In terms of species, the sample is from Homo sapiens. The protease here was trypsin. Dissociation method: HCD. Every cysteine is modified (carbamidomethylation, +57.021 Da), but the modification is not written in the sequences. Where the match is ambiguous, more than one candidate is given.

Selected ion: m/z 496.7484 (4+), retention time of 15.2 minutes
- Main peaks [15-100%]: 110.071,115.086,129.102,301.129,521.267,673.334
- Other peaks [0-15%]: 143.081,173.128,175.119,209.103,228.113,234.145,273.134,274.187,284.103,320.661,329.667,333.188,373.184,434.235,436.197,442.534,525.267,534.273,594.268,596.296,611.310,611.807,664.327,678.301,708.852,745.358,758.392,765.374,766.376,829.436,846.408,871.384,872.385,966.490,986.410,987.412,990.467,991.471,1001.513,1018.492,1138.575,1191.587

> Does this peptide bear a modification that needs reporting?
No, there is none to report.

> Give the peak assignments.
| m/z | ion |
|---|---|
| 110.071 | immonium H |
| 115.086 | int(AA-CO) |
| 143.081 | int(AA) |
| 175.119 | y1 |
| 209.103 | b2 |
| 320.661 | y6-H2O^2+ |
| 329.667 | y6^2+ |
| 333.188 | y3 |
| 373.184 | y7^2+ |
| 434.235 | y4 |
| 521.267 | y5 |
| 525.267 | b10-H2O^2+ |
| 534.273 | b10^2+ |
| 611.310 | b12-H2O^2+ |
| 611.807 | b12-NH3^2+ |
| 745.358 | y7 |
| 846.408 | y8 |
| 966.490 | b9 |
| 1018.492 | y10 |
| 1138.575 | b11 |

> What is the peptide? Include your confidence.
HAFRPTNAATATSHSTASR (99%)

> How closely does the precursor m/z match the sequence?
Against the calculated m/z of 496.7490, the error is -1.3 ppm.

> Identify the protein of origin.
Pleckstrin homology domain-containing family A member 1 (PLEKHA1, Q9HB21), residues 311 to 329.